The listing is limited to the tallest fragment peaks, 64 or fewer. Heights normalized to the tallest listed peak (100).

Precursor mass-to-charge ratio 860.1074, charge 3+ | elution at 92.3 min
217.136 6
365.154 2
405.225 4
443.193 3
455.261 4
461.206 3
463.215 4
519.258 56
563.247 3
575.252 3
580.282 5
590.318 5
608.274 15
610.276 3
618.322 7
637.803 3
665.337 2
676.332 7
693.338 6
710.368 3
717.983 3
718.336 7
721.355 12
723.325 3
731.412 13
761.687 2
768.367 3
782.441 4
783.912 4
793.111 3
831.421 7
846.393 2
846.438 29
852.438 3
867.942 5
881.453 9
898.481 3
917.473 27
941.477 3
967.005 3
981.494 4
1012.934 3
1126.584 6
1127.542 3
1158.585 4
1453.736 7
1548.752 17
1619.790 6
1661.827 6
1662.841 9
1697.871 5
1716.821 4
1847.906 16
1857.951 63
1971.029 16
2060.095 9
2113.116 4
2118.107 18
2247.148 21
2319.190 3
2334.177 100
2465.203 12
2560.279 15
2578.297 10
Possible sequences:
#1 IMSEFIPGHIPYYLADLVPM(+15.99)QK 0.99
Mods: oxidation on M20
Mass error: -0.3 ppm
Source protein: Phosvitin (A0A8K9WUJ9)
Location: 1267-1288
Measured neutral mass: 2577.300 Da
Stretches of unproven order: P7-G8, P11-Y13, P19-K22
Peak labels: {"y(4)": 519.26, "y(5) +V": 618.32, "y(6) +L": 731.41, "y(7) +D": 846.44, "y(8) +A": 917.47, "y(12)": 1453.74, "y(13)²⁺ +I": 783.91, "y(14)²⁺ +H": 852.44, "y(16) +PG": 1857.95, "y(17) +I": 1971.03, "y(18) +F": 2118.11, "y(19) +E": 2247.15, "y(20) +S": 2334.18, "y(21) +M": 2465.20, "b(4)": 461.21, "b(5) +F": 608.27, "b(6) +I": 721.36, "b(13)": 1548.75, "b(14) +L": 1661.83, "b(14)²⁺": 831.42, "b(16) +AD": 1847.91, "y(4)-CH4SO": 455.26, "y(7)-CH4SO": 782.44, "y(20)-H2O²⁺": 1158.59, "b(4)-H2O": 443.19, "a(2)": 217.14, "a(5)": 580.28, "precursor": 2578.30, "internal IPGH": 405.23, "internal YLAD": 463.22, "internal PGHIPY": 665.34, "b(14)+i": 1662.84}

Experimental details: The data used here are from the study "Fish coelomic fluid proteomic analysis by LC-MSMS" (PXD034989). Protein digestion was performed with trypsin. The experiment used timsTOF Pro as its mass spectrometer.